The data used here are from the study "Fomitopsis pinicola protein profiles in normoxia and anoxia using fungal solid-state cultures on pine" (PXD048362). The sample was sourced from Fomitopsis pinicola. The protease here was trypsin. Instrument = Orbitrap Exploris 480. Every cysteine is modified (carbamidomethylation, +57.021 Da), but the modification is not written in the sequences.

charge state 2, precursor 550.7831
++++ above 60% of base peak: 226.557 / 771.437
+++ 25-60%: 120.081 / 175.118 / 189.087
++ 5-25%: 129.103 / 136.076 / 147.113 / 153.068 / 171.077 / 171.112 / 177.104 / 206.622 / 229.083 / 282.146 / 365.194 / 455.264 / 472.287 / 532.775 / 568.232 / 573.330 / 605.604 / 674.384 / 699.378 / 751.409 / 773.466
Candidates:
- (ac)-ADTPTTPTVR | secure
Mods: acetylation on the N-terminus | Chemical formula: C46H77N13O18 | Calculated mass: 1099.5510 Da | Error: +0.6 ppm | Share of listed intensity explained: 40% | Cleavages seen: 6 of 9 | Neutral mass: 1099.552 Da
Matched peaks: 175.118 y1+, 229.083 b2+, 455.264 y4-NH3+, 472.287 y4+, 573.330 y5+, 674.384 y6+, 771.437 y7+